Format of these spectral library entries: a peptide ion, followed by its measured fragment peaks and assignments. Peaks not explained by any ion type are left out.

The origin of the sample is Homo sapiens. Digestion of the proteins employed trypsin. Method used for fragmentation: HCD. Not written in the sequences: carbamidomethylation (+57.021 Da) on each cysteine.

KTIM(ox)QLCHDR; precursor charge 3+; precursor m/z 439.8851
133.043 15 C(cam) immonium
175.119 84 y1
214.106 10 y3^2
245.638 9 b4^2
290.146 28 y2
294.122 10 y4^2
389.185 14 internal-IM(ox)Q
406.179 19 y6-NH3^2
410.178 10 y3-NH3
426.271 13 b4-CH4SO
427.205 54 y3
456.211 42 y7-CH4SO^2
488.210 22 y7^2
490.270 14 b4
570.209 10 y4-NH3
587.236 100 y4
700.320 47 y5
811.351 20 y6-NH3
828.378 31 y6
911.414 54 y7-CH4SO
975.418 12 y7
Match probability: 99%

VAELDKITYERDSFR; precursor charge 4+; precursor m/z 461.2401
120.081 7 F immonium
136.076 16 Y immonium
143.118 25 a2
171.113 18 b2
173.092 37 internal-AE-CO
175.119 31 y1
197.128 15 internal-IT-H2O
201.087 36 internal-AE
215.139 27 internal-IT
243.134 7 internal-EL
244.128 18 internal-DK
340.677 14 y5^2
357.215 9 internal-LDK
409.218 31 y3
486.729 17 y7^2
524.250 9 y4
537.253 92 y8^2
581.631 9 y14^3
593.796 100 y9^2
649.333 8 y10-NH3^2
657.843 96 y10^2
715.356 89 y11^2
771.899 54 y12^2
792.369 7 y6-NH3
836.423 12 y13^2
955.428 8 y7-NH3
1056.476 26 y8-NH3
Match probability: 99%